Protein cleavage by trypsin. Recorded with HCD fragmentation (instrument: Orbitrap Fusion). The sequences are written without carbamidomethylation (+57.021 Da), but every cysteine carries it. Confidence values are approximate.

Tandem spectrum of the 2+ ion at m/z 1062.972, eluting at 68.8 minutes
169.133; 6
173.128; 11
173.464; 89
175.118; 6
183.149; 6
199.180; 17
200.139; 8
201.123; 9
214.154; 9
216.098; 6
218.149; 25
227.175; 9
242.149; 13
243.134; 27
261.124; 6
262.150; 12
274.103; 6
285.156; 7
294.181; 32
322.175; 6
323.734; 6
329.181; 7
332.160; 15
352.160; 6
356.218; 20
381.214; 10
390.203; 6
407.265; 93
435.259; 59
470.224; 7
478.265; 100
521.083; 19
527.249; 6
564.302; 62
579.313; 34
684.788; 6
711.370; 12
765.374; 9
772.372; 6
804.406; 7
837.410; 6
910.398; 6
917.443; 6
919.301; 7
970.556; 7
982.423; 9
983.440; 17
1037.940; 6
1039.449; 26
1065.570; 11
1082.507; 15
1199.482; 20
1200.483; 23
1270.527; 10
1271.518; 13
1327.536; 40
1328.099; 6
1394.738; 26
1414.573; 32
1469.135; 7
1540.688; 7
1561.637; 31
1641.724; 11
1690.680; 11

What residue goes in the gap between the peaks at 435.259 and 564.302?
Spacing 129.043 -> glutamate (E), residue mass 129.043.

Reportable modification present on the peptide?
Yes, report cyclisation to pyroglutamate on the N-terminus.

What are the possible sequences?
(pyro)-QPLLEFSGACGGCGETPYAK
Posterior probability: 99%

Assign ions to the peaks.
{"int LL-28": 199.180, "y2-18": 200.139, "y2-17": 201.123, "int SGA": 216.098, "y2": 218.149, "int LL": 227.175, "int LE": 243.134, "int PY": 261.124, "a3": 294.181, "b3": 322.175, "int PYA": 332.160, "int LLE": 356.218, "y3": 381.214, "int LEF": 390.203, "a4": 407.265, "b4": 435.259, "y4": 478.265, "b5": 564.302, "y5": 579.313, "b6": 711.370, "y7": 765.374, "b8-18": 837.410, "y9": 982.423, "y10": 1039.449, "y11": 1199.482, "y11 M+1": 1200.483, "y12": 1270.527, "y13": 1327.536, "y14": 1414.573, "y15": 1561.637, "y16": 1690.680}

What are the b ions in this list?
b3, b4, b5 and b6.

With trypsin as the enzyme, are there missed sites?
No missed sites.